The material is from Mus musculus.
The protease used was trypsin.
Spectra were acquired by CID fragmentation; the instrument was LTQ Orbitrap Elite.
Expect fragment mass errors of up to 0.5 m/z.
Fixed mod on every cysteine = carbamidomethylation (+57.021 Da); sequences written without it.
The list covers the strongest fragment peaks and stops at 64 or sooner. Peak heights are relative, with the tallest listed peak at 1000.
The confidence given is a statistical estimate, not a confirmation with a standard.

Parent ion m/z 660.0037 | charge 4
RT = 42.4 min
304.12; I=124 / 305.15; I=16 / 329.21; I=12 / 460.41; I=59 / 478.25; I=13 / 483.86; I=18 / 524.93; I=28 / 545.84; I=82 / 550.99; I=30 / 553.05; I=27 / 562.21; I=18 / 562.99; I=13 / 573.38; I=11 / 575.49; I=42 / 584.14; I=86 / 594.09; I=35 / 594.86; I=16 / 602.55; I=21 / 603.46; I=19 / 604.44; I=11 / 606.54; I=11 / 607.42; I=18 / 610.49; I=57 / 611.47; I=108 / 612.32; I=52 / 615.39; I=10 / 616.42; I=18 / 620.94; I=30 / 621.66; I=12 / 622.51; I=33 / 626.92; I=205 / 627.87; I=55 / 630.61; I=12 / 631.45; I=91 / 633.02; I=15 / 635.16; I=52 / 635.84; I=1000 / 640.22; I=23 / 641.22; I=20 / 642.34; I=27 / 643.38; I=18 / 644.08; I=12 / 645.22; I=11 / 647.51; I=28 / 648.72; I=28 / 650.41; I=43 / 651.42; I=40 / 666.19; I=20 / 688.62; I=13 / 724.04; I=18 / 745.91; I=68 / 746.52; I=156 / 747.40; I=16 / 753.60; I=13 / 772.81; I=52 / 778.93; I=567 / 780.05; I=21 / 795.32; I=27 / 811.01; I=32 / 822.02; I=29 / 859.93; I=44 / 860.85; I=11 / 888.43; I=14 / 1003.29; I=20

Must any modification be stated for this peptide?
Yes, the peptide carries cyclisation to pyroglutamate on the N-terminus and phosphorylation on S6.

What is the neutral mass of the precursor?
Using (m/z − 1.00728) × 4, the mass is 2635.986 Da.

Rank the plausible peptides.
(-17.03)-QLDHES(+79.97)DDADREDEERSQDER
Probability: 95%

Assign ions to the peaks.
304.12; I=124 y2 / 305.15; I=16 ? / 329.21; I=12 ? / 460.41; I=59 ? / 478.25; I=13 ? / 483.86; I=18 ? / 524.93; I=28 ? / 545.84; I=82 y13+++ / 550.99; I=30 ? / 553.05; I=27 ? / 562.21; I=18 ? / 562.99; I=13 ? / 573.38; I=11 ? / 575.49; I=42 ? / 584.14; I=86 y14+++ or b15-H3PO4+++ / 594.09; I=35 ? / 594.86; I=16 ? / 602.55; I=21 ? / 603.46; I=19 ? / 604.44; I=11 ? / 606.54; I=11 ? / 607.42; I=18 ? / 610.49; I=57 ? / 611.47; I=108 ? / 612.32; I=52 ? / 615.39; I=10 ? / 616.42; I=18 ? / 620.94; I=30 ? / 621.66; I=12 ? / 622.51; I=33 ? / 626.92; I=205 ? / 627.87; I=55 ? / 630.61; I=12 ? / 631.45; I=91 ? / 633.02; I=15 ? / 635.16; I=52 ? / 635.84; I=1000 p-H3PO4++++ / 640.22; I=23 ? / 641.22; I=20 ? / 642.34; I=27 ? / 643.38; I=18 ? / 644.08; I=12 ? / 645.22; I=11 ? / 647.51; I=28 ? / 648.72; I=28 ? / 650.41; I=43 ? / 651.42; I=40 ? / 666.19; I=20 ? / 688.62; I=13 ? / 724.04; I=18 ? / 745.91; I=68 ? / 746.52; I=156 b13-H3PO4++ / 747.40; I=16 ? / 753.60; I=13 ? / 772.81; I=52 ? / 778.93; I=567 b19+++ / 780.05; I=21 ? / 795.32; I=27 b13++ / 811.01; I=32 b14-H3PO4++ / 822.02; I=29 ? / 859.93; I=44 b14++ / 860.85; I=11 ? / 888.43; I=14 ? / 1003.29; I=20 b8

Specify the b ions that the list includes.
b8, b13, b14 and b19.

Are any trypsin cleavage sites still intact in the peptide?
2: after R11 and R16.

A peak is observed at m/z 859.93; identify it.
At m/z 859.93: b14++, corresponding to the first 14 residues (QLDHESDDADREDE), charge 2+.

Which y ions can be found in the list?
y2 and y13.